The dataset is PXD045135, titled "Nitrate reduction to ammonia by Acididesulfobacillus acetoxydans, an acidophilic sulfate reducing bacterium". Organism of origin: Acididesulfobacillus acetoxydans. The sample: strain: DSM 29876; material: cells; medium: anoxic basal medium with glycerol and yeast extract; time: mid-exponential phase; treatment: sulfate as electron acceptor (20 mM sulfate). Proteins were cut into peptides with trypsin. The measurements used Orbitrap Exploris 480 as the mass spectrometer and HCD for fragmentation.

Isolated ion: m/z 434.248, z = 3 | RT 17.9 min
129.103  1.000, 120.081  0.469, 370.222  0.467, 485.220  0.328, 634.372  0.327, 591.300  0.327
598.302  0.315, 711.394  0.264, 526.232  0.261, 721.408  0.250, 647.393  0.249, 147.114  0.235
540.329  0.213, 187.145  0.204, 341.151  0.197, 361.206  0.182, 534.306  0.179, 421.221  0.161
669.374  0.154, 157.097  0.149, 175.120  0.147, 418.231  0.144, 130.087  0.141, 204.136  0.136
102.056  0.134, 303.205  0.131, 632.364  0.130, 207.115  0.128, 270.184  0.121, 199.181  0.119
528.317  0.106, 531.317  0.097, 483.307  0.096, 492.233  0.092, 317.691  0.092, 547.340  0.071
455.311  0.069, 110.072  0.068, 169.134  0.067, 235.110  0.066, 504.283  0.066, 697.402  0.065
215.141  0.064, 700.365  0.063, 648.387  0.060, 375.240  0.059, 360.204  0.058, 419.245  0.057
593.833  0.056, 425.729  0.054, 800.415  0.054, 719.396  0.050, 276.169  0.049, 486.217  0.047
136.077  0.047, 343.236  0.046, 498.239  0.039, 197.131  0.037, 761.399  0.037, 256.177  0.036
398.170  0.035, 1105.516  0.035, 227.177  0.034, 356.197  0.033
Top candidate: RVNLGETLDVGK
Posterior probability: 99%
PTMs: none | Formula: C55H97N17O19 | Theoretical neutral mass: 1299.7147 Da | Explained intensity: 40% | Backbone bonds with an ion: 10 of 11 | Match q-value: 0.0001 | Organism: Acididesulfobacillus acetoxydans | Observed mass: 1299.722 Da | Order not fixed by the main ion series: R1-V2
Identified fragments: 102.056 Imm-E, 120.081 b2-NH3 2+, 129.103 y1-H2O, 130.087 y1-NH3, 147.114 y1, 204.136 y2, 256.177 b2, 303.205 y3, 370.222 b3, 418.231 y4, 455.311 a4, 483.307 b4, 531.317 y5, 540.329 b5, 632.364 y6, 669.374 b6, 761.399 y7, 800.415 y8-H2O